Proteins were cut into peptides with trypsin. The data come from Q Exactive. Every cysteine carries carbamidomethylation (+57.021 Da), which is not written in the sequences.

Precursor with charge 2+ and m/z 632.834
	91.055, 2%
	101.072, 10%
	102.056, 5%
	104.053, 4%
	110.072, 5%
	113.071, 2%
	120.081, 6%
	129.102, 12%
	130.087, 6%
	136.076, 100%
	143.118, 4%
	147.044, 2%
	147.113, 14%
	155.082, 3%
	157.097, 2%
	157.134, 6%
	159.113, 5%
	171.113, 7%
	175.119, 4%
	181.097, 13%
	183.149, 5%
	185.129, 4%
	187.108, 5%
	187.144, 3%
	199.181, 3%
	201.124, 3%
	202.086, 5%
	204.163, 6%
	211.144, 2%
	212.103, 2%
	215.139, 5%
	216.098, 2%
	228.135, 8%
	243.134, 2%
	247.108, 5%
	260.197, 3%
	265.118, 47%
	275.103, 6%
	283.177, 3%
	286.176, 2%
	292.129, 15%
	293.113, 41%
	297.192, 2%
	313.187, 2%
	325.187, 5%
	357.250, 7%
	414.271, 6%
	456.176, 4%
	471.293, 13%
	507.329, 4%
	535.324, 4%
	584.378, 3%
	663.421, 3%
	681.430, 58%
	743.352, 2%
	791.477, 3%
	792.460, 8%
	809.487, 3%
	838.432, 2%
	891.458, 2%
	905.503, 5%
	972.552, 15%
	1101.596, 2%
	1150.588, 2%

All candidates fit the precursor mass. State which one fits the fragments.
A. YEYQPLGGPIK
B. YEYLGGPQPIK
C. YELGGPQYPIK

Which one? A, YEYQPLGGPIK.

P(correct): 0.99
Labelled peaks: immonium Q 101.072 | immonium E 102.056 | y1-H2O 129.102 | y1-NH3 130.087 | immonium Y 136.076 | int. LG-CO 143.118 | y1 147.113 | int. GP 155.082 | int. LG 171.113 | int. PL-CO 183.149 | int. PL 211.144 | int. GGP 212.103 | int. LGG 228.135 | y2 260.197 | a2 265.118 | b2-H2O 275.103 | int. YQ 292.129 | b2 293.113 | int. PLGG 325.187 | y3 357.250 | y4 414.271 | b3 456.176 | y5 471.293 | int. PLGGPI 535.324 | y6 584.378 | y7 681.430 | y8-NH3 792.460 | y8 809.487 | y9 972.552 | y10 1101.596